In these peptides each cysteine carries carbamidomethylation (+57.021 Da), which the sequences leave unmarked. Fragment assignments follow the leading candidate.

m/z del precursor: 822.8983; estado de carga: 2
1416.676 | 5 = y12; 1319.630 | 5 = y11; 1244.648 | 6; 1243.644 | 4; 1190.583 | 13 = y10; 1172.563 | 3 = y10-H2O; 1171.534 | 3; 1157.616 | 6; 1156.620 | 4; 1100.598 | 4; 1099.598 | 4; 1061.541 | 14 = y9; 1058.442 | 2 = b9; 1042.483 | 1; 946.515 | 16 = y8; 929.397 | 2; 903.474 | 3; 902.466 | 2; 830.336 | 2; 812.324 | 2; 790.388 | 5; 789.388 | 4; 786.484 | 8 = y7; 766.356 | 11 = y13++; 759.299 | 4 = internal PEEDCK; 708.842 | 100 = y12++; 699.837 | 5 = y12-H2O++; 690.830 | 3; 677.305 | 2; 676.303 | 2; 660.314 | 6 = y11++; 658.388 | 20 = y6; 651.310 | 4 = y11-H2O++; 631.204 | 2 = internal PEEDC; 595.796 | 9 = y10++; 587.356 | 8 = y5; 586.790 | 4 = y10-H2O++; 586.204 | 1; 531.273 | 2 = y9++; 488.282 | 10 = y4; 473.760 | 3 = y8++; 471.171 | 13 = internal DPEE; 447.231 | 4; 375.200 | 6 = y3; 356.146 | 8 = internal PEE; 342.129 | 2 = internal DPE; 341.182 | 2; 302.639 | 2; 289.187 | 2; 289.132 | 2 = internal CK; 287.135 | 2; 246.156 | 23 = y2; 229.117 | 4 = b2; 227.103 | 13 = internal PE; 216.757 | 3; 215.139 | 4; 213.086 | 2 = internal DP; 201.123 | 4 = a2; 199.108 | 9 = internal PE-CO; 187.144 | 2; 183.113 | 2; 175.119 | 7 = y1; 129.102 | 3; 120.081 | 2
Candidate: IDPEEDCKAVLEAR, 99%
Mods: only the fixed ones | Calculated monoisotopic mass: 1643.7825 Da | Precursor mass error: -0.3 ppm | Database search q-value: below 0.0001 | Organism: Echinococcus multilocularis | Order not fixed by the main ion series: none
Likely interfering peptide: ITGQSGPVILNDGTGGR/2 at m/z 821.43, with b2 215.139, y5 447.231, y7 676.303, y8 789.388, y9 902.466

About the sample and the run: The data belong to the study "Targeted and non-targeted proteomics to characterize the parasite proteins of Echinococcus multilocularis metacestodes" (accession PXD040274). Sample from Echinococcus multilocularis. The study characterises the proteome of in vitro grown Echinococcus multilocularis metacestodes, comparing vesicle tissue, vesicle fluid and conditioned culture medium, plus vesicle fluid from infected mice, and uses targeted proteomics to follow uptake of HA-tagged antigen B subunits. The sample: material: metacestode vesicle tissue; method: nanoLC C18, Q Exactive, data-dependent label-free. Digestion was done with trypsin. The method of fragmentation was HCD.